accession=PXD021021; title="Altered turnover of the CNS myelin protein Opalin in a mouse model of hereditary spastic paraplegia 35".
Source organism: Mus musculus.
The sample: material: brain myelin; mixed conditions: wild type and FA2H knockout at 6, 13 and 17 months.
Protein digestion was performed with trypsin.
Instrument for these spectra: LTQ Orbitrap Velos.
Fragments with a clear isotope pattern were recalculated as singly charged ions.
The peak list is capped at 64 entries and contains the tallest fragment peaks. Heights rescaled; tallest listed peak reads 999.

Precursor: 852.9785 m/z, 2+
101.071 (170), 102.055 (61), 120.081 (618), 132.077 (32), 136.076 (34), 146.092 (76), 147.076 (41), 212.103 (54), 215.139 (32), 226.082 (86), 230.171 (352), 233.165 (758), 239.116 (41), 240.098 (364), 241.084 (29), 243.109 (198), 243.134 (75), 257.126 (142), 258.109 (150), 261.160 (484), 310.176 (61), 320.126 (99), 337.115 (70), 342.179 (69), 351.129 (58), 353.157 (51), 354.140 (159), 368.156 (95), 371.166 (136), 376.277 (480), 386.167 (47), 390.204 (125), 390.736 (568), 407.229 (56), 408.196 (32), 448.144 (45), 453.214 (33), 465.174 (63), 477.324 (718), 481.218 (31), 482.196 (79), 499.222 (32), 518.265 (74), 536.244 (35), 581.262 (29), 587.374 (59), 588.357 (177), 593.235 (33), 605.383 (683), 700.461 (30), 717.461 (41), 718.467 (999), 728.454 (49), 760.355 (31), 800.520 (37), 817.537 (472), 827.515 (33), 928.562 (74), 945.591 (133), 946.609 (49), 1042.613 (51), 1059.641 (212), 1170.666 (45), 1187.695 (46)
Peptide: FLEQQNQVLQTK[+229.1629]
Estimated confidence: 99%
Chemical formula: C73[13C]4H126N19[15N]O23 | Calculated monoisotopic mass: 1703.9409 Da | Precursor mass error: +0.9 ppm | Bond coverage: 10 of 11 | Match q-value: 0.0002 | Stretches of unproven order: F1-L2
Fragment assignments:
m/z 101.071: imm. Q
m/z 102.055: imm. E
m/z 120.081: imm. F
m/z 215.139: internal LE-CO
m/z 230.171: whole tag
m/z 233.165: a2
m/z 240.098: internal EQ-H2O
m/z 243.109: internal QN
m/z 243.134: internal LE
m/z 257.126: internal QQ
m/z 258.109: internal EQ
m/z 261.160: b2
m/z 342.179: internal NQV
m/z 368.156: internal EQQ-H2O
m/z 371.166: internal QQN
m/z 376.277: y1
m/z 386.167: internal EQQ
m/z 390.204: b3
m/z 477.324: y2
m/z 518.265: b4
m/z 587.374: y3-H2O
m/z 588.357: y3-NH3
m/z 605.383: y3
m/z 700.461: y4-H2O
m/z 718.467: y4
m/z 760.355: b6
m/z 817.537: y5
m/z 928.562: y6-NH3
m/z 945.591: y6
m/z 1042.613: y7-NH3
m/z 1059.641: y7
m/z 1170.666: y8-NH3
m/z 1187.695: y8